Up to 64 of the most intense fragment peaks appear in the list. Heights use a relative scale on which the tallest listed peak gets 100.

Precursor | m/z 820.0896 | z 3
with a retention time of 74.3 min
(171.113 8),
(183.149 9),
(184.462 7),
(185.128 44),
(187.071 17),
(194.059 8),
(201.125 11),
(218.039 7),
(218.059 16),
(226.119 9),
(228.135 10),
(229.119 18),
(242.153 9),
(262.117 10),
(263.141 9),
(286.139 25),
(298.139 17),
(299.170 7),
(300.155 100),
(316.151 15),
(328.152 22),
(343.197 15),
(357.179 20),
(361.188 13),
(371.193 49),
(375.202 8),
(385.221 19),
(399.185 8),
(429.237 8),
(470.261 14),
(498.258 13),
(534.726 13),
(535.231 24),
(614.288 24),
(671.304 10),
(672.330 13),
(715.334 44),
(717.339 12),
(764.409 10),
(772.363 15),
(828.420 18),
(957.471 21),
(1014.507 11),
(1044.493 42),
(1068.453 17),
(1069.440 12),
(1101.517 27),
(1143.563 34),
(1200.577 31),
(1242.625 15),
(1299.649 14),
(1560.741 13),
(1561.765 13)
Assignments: [(385.221, "y3 +HTK"), (614.288, "y6 +GGD"), (715.334, "y7 +T"), (828.420, "y8 +I"), (957.471, "y9 +E"), (1044.493, "y10 +S"), (1143.563, "y11 +V"), (1242.625, "y12 +V"), (185.128, "b2 +AI"), (300.155, "b3 +D"), (371.193, "b4 +A"), (470.261, "b5 +V"), (343.197, "a4"), (171.113, "int(AV)"), (187.071, "int(DA)"), (201.125, "int(ID-CO)"), (228.135, "int(IN)"), (229.119, "int(ID)"), (262.117, "int(NF)"), (286.139, "int(VE[+57.0215])"), (298.139, "int(VSE-H2O)"), (316.151, "int(VSE)"), (357.179, "int(AVE[+57.0215])"), (361.188, "int(NFV)"), (375.202, "int(INF)"), (429.237, "int(VSEI)")]
Putative IDs:
1. AIDAVE[+57.0215]SVINFVVSEITGGDHTK - 60%

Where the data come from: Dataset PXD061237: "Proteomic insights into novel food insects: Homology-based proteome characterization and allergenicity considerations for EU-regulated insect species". Six edible insect species were profiled by nanoflow LC-MS/MS to build homology-based protein databases and detect allergens. The design compares species rather than treatments. Sample details: material: dried whole insect powder. Enzyme used for proteolysis: trypsin. The mass spectrometer was Q Exactive HF.